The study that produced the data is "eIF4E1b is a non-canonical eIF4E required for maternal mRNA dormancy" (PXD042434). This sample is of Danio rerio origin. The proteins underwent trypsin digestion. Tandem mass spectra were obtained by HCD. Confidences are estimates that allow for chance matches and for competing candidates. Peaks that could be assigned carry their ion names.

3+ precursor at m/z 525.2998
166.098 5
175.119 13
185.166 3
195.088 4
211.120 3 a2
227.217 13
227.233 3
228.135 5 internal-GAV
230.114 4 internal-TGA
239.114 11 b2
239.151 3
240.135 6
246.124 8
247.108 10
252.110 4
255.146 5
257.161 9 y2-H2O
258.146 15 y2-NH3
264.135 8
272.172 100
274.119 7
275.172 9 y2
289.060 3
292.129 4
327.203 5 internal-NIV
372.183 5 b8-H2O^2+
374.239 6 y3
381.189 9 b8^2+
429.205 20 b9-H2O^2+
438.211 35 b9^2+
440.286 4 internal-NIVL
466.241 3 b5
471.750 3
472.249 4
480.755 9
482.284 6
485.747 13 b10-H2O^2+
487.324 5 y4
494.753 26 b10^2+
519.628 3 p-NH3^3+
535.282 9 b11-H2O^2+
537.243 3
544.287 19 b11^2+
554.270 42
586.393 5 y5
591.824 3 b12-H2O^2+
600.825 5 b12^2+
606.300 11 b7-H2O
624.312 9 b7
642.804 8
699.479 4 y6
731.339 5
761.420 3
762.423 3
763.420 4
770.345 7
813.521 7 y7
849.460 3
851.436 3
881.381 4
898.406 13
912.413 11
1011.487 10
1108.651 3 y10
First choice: HTGAVSAHNIVLVQK
How sure: 99%
Mods: none
Formula: C69H116N22O20
Precursor error: +2.5 ppm
Matched intensity: 44%
Backbone bonds with an ion: 9 of 14
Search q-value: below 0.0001
Taxon: Danio rerio
Order taken from the database: H1-T2, G3-V5, S6-A7, Q14-K15